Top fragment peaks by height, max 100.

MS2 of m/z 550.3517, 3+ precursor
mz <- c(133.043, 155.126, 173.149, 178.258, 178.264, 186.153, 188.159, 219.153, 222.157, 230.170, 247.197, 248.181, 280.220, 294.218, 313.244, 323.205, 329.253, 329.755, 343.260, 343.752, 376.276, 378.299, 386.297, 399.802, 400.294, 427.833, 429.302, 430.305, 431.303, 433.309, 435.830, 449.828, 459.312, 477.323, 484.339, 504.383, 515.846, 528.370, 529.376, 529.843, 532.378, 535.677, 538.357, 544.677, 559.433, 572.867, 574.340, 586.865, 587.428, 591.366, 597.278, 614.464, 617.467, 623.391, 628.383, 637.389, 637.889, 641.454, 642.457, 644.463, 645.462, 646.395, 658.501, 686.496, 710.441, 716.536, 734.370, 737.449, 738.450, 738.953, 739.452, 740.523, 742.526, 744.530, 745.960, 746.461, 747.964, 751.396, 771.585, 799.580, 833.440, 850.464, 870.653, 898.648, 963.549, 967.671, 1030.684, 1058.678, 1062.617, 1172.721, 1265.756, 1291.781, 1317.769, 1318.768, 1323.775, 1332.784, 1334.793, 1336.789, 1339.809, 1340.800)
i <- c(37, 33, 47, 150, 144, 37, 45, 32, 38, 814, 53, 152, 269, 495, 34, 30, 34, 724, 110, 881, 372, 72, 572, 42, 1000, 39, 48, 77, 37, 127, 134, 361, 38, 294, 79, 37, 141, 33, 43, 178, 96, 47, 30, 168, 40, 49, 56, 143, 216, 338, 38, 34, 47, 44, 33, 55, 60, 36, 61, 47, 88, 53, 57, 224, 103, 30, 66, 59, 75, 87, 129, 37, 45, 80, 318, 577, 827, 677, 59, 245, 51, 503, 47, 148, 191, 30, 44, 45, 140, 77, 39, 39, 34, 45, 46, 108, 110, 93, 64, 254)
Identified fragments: 376.276: y1; 477.323: y2; 591.366: y3; 751.396: y4; 850.464: y5; 963.549: y6; 1062.617: y7; 587.428: b1; 294.218: b1(2+); 686.496: b2; 343.752: b2(2+); 799.580: b3; 400.294: b3(2+); 898.648: b4; 449.828: b4(2+); 1058.678: b5; 529.843: b5(2+); 1172.721: b6; 586.865: b6(2+); 637.389: b7(2+); 459.312: y2-H2O; 574.340: y3-NH3; 734.370: y4-NH3; 833.440: y5-NH3; 628.383: b7-H2O(2+); 559.433: a1; 658.501: a2; 771.585: a3; 870.653: a4; 1030.684: a5; 544.677: precursor-NH3(3+); 133.043: imm(C(cam)); 230.170: cleaved tag; 637.889: b7(2+) isotope
Match: (tmt)-K(tmt)VIVC(cam)NTK(tmt) (secure)
Mods: a TMT 6/10/11-plex tag on the N-terminus, a TMT 6/10/11-plex tag on K1, carbamidomethylation on C5 and a TMT 6/10/11-plex tag on K8 | Chemical formula: C65[13C]12H136N15[15N]3O18S | Monoisotopic mass: 1648.0314 Da | Precursor error: +1.1 ppm | Observed mass: 1648.033 Da

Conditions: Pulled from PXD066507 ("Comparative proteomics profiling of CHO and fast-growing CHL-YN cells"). Organism(s): Cricetulus griseus. Conditions of this sample: tmt channels: CHO-K1-IgG cells, CHL-YN-IgG cells, lung tissue (triplicates); fraction: 23. Proteins were digested with trypsin. For these measurements the instrument was Orbitrap Fusion Lumos and fragmentation was done by HCD.